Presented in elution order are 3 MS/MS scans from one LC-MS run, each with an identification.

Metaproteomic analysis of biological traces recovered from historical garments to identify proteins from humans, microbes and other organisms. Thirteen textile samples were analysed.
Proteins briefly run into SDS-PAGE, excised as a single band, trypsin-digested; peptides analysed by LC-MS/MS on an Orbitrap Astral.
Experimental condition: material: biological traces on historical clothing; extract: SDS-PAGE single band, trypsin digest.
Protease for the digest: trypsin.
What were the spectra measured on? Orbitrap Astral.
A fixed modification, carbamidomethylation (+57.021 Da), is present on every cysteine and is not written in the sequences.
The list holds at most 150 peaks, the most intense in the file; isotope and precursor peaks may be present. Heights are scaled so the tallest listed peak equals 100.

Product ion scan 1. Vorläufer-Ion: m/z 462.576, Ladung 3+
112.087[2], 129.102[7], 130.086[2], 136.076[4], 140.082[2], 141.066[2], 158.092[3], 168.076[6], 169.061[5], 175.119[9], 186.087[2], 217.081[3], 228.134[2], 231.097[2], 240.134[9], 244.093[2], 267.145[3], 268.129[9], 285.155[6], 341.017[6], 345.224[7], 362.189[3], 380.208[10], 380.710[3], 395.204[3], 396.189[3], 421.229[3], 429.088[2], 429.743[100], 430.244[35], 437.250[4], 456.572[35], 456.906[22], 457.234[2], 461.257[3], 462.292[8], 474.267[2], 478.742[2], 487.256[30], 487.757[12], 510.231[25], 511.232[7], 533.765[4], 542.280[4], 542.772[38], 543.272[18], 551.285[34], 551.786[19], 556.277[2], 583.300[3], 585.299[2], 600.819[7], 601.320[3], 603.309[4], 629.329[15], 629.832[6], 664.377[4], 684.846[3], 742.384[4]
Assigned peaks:
112.087: immonium R-NH3
158.092: a2
168.076: b2-H2O
169.061: b2-NH3
175.119: y1
186.087: b2
228.134: VQ internal
244.093: QD internal
267.145: b3-H2O
268.129: b3-NH3
285.155: b3
345.224: y3
380.208: y6^2+
380.710: y6^2+ isotope
395.204: b4-H2O
396.189: b4-NH3
421.229: y7-NH3^2+
429.743: y7^2+
430.244: y7^2+ isotope
456.572: prec-H2O^3+
456.906: prec-H2O^3+ isotope
474.267: y4
478.742: y8-NH3^2+
487.256: y8^2+
487.757: y8^2+ isotope
510.231: b5-H2O
511.232: b5-H2O isotope
542.280: y9-H2O^2+
542.772: y9-NH3^2+
543.272: y9-NH3^2+ isotope
551.285: y9^2+
551.786: y9^2+ isotope
585.299: y5-H2O
600.819: y10^2+
601.320: y10^2+ isotope
603.309: y5
629.329: y11^2+
629.832: y11^2+ isotope
742.384: y6-NH3
Proposed sequence: QGVQDVREEGLR
Confidence: 0.99
Mods: none | Intensity explained: 87% | Neutral mass: 1384.706 Da

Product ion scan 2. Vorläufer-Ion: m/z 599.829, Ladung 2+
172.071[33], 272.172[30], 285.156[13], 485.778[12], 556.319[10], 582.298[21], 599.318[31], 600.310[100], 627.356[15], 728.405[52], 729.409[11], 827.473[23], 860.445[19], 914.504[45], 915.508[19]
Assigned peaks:
172.071: b2
272.172: y2
285.156: b3
556.319: y5
627.356: y6
728.405: y7
729.409: y7 isotope
827.473: y8
914.504: y9
915.508: y9 isotope
Proposed sequence: GNISVTANVAPR
Confidence: 0.99
Mods: none | Intensity explained: 58% | Neutral mass: 1197.643 Da

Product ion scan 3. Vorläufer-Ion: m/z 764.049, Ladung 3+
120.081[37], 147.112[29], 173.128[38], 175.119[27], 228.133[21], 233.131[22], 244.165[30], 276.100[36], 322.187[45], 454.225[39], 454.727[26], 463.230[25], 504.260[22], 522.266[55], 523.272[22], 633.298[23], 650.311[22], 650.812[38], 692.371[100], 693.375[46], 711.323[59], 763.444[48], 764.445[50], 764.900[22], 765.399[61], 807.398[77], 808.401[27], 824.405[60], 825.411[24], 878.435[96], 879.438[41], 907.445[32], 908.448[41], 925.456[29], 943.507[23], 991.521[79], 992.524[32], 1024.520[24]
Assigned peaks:
120.081: immonium F
175.119: y1
228.133: VQ internal
233.131: a2
322.187: y2
454.225: b9-H2O^2+
454.727: b9-H2O^2+ isotope
463.230: b9^2+
504.260: y9^2+
522.266: y4
523.272: y4 isotope
692.371: y6
693.375: y6 isotope
711.323: b7
807.398: y7
808.401: y7 isotope
824.405: b8
825.411: b8 isotope
907.445: b9-H2O
925.456: b9
1024.520: b10
Proposed sequence: M[+15.9949]IHAGNAITVQMLSDGIAEFR
Confidence: 0.99
Mods: oxidation on M1 | Intensity explained: 54% | Neutral mass: 2289.125 Da